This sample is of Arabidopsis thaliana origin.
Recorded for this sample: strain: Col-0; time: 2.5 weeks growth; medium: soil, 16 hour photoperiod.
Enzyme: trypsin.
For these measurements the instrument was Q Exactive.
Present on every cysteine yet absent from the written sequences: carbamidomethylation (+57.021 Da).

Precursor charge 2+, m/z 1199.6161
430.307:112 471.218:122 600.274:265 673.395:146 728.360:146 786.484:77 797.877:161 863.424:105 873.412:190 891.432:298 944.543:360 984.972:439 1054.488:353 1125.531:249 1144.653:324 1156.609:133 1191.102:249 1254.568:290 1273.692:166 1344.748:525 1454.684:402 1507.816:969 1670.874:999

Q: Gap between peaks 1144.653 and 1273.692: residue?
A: A difference of 129.039 is observed; it matches glutamate (E), residue mass 129.043.

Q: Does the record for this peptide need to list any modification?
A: No.

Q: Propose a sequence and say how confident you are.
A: SPSQAEKYYAETVSALNEVLAK [99%]

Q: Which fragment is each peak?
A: 430.307 -> y4, 471.218 -> b5, 600.274 -> b6, 673.395 -> y6, 728.360 -> b7, 786.484 -> y7, 797.877 -> b15-18^2+, 863.424 -> b16^2+, 873.412 -> b8-18, 891.432 -> b8, 944.543 -> y9, 984.972 -> b18^2+, 1054.488 -> b9, 1125.531 -> b10, 1144.653 -> y11, 1191.102 -> precursor-17^2+, 1254.568 -> b11, 1273.692 -> y12, 1344.748 -> y13, 1454.684 -> b13, 1507.816 -> y14, 1670.874 -> y15

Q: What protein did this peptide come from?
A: Oxygen-evolving enhancer protein 3-1, chloroplastic (PSBQ1, Q9XFT3), residues 201 to 222 (shared; other genes: 3).

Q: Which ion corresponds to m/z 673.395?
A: The annotation at m/z 673.395 is y6, which stands for the last 6 residues (NEVLAK), charge 1+.

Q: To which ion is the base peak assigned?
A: Ion y15 is the peak at m/z 1670.874: the last 15 residues (YYAETVSALNEVLAK), charge 1+.